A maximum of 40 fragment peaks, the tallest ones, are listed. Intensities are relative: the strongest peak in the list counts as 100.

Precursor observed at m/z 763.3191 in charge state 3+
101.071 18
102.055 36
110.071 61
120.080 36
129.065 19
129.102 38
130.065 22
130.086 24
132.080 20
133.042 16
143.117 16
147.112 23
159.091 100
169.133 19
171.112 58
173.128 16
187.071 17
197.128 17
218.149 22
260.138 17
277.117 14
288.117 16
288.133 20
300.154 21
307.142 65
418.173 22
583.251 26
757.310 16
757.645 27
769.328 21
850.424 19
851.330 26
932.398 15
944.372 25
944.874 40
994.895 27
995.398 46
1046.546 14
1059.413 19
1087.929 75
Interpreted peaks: 101.071 = Q immonium, 102.055 = E immonium, 110.071 = H immonium, 120.080 = F immonium, 129.102 = y1-18, 130.086 = y1-17, 133.042 = C(cam) immonium, 143.117 = a2, 147.112 = y1, 159.091 = W immonium, 171.112 = b2, 187.071 = GE internal, 260.138 = TW-28 internal, 277.117 = FE internal, 288.117 = GET internal, 288.133 = TW internal, 300.154 = b3, 307.142 = y2, 418.173 = y3-18, 583.251 = y4, 757.310 = parent-18^3+, 757.645 = parent-17^3+, 769.328 = y5, 851.330 = y12^2+, 932.398 = y6, 944.372 = y13^2+, 944.874 = y13^2+ isotope, 994.895 = y14^2+, 995.398 = y14^2+ isotope, 1059.413 = y15^2+, 1087.929 = y16^2+
Proposed peptides:
  IGETWEDEQHMYWFEC[+57.0215]K | firm
Monoisotopic mass: 2286.9350 Da
Error: +0.2 ppm
Backbone bonds with an ion: 10 of 16
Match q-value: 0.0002
From protein: Abnormal cell migration protein 18-like fibronectin type I domain-containing protein (Bm4014, A0A4E9FDG0)
Protein positions: 120-136
Taxon: Brugia malayi
Precursor neutral mass: 2286.935 Da
Stretches of unproven order: E6-M11, F14-E15

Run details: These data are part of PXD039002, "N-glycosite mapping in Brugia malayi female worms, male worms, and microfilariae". Species sampled: Brugia malayi. Sample details: material: whole worms; time: adult male; treatment: PNGase F deglycosylation in 18O water; extract: total tryptic peptides (no enrichment). The digestion used trypsin. The instrument used was Q Exactive.